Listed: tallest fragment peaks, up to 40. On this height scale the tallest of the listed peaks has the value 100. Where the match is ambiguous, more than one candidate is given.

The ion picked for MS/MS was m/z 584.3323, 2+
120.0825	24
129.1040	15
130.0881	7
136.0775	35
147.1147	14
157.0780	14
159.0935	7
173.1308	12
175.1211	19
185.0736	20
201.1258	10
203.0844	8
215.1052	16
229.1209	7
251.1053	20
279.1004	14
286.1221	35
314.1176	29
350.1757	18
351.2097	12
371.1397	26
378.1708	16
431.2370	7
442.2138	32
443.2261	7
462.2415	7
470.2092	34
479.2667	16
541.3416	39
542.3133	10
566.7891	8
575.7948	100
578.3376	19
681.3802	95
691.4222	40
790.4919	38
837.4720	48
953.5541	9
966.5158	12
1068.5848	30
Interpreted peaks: 120.0825 (Imm-F) | 129.1040 (y(1)-H2O) | 130.0881 (y(1)-NH3) | 136.0775 (Imm-Y) | 147.1147 (y(1)) | 215.1052 (b(2)) | 350.1757 (a(3)) | 351.2097 (y(3)) | 378.1708 (b(3)) | 462.2415 (y(4)-NH3) | 479.2667 (y(4)) | 578.3376 (y(5)) | 691.4222 (y(6)) | 790.4919 (y(7)) | 953.5541 (y(8)) | 1068.5848 (y(9))
Best candidate: VN[+0.9840]YVLVQGFK (99%)
Modified residues: deamidation on N2; Error: +14.1 ppm; Share of listed intensity explained: 34%; Bonds covered: 8 of 9; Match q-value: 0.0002; Residues the ladder does not order: G8-F9

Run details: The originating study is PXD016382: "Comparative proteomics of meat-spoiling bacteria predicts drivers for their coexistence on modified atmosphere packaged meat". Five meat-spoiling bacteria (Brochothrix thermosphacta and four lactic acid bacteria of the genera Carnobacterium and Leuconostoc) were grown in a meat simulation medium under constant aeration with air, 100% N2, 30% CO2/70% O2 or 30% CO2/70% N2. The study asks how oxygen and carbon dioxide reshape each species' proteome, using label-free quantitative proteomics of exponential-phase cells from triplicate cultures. Recorded for this sample: material: bacterial cells; medium: meat simulation medium; time: exponential growth phase. The proteins were cleaved with trypsin. MS2 spectra: HCD, acquired on Q Exactive HF-X.